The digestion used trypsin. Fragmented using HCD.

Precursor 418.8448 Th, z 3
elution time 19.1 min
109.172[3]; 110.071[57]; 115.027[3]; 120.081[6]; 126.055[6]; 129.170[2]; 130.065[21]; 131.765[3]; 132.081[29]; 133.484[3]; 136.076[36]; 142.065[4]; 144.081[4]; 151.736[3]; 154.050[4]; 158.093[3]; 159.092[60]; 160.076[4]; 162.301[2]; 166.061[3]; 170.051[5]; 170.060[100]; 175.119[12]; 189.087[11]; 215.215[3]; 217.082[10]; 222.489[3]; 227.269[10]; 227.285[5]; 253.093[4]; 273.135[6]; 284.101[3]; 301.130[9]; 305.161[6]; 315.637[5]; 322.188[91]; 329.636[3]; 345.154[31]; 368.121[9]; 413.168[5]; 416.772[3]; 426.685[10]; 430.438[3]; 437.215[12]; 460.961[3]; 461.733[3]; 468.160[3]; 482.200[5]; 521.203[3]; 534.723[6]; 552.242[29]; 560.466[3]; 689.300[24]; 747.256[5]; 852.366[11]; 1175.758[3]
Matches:
- WSEYHDDFR [0.99]
PTMs: none
Molecular formula: C57H71N15O18
Theoretical neutral mass: 1253.5102 Da
Share of listed intensity explained: 64%
Bonds covered: 7 of 8
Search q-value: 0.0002
Precursor neutral mass: 1253.513 Da
Peptide ends: one end was not made by the enzyme
Fragment assignments:
109.172[3] "none"; 110.071[57] "imm(H)"; 115.027[3] "none"; 120.081[6] "imm(F)"; 126.055[6] "none"; 129.170[2] "none"; 130.065[21] "none"; 131.765[3] "none"; 132.081[29] "none"; 133.484[3] "none"; 136.076[36] "imm(Y)"; 142.065[4] "none"; 144.081[4] "none"; 151.736[3] "none"; 154.050[4] "none"; 158.093[3] "y1-NH3"; 159.092[60] "imm(W)"; 160.076[4] "none"; 162.301[2] "none"; 166.061[3] "none"; 170.051[5] "none"; 170.060[100] "none"; 175.119[12] "y1"; 189.087[11] "internal-SE-CO"; 215.215[3] "none"; 217.082[10] "internal-SE"; 222.489[3] "none"; 227.269[10] "none"; 227.285[5] "none"; 253.093[4] "internal-HD"; 273.135[6] "internal-YH-CO"; 284.101[3] "none"; 301.130[9] "internal-YH"; 305.161[6] "y2-NH3"; 315.637[5] "none"; 322.188[91] "y2"; 329.636[3] "none"; 345.154[31] "y5²⁺"; 368.121[9] "internal-HDD"; 413.168[5] "precursor-NH3³⁺"; 416.772[3] "none"; 426.685[10] "y6²⁺"; 430.438[3] "none"; 437.215[12] "y3"; 460.961[3] "none"; 461.733[3] "none"; 468.160[3] "none"; 482.200[5] "y7-H2O²⁺"; 521.203[3] "none"; 534.723[6] "y8²⁺"; 552.242[29] "y4"; 560.466[3] "none"; 689.300[24] "y5"; 747.256[5] "none"; 852.366[11] "y6"; 1175.758[3] "none"